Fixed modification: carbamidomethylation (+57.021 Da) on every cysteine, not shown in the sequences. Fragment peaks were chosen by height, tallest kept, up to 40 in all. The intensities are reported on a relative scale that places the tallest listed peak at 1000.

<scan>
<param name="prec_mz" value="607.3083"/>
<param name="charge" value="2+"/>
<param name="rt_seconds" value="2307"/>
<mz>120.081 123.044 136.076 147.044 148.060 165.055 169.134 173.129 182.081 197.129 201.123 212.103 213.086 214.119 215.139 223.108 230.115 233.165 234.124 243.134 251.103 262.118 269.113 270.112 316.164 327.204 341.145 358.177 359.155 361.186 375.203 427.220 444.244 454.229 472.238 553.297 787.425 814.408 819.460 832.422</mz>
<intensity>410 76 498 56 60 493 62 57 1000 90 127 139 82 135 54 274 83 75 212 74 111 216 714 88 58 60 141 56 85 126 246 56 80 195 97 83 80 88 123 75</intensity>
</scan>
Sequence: AGTELVNFLSY, very strong
Mods: none
Elemental formula: C56H84N12O18
Theoretical neutral mass: 1212.6027 Da
Bond coverage: 6 of 10
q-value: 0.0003
From protein: Apolipoprotein A-II (APOA2, P02652)
Protein's organism: Homo sapiens
Stretches of unproven order: A1-T3, V6-F8
Explained peaks: F immonium = 120.081; Y immonium = 136.076; internal LS-CO = 173.129; y1 = 182.081; internal LS = 201.123; b3-H2O = 212.103; internal VN = 214.119; internal EL-CO = 215.139; b3 = 230.115; internal NF-CO = 234.124; internal EL = 243.134; y2-H2O = 251.103; internal NF = 262.118; y2 = 269.113; internal LVN = 327.204; b4-H2O = 341.145; b4 = 359.155; internal VNF = 361.186; internal NFL = 375.203; a5 = 444.244; b5-H2O = 454.229; b5 = 472.238; b6-H2O = 553.297; b8-H2O = 814.408; b8 = 832.422

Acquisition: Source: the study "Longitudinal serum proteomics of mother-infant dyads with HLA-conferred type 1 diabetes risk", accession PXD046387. The analysed material came from Homo sapiens. Serum proteomes were profiled longitudinally in mother-infant dyads with HLA-conferred type 1 diabetes susceptibility, where infants were weaned to extensively hydrolyzed or regular infant formula. Maternal samples were taken in pregnancy, at delivery and postpartum, and infant samples from cord blood onward, to study feeding effects, dyad correlations and perinatal and age-related changes. Experimental condition: material: serum; clinical group: HLA-conferred type 1 diabetes risk; time: time of delivery. Peptides were generated by digestion with trypsin. Recorded with HCD fragmentation (instrument: Q Exactive HF).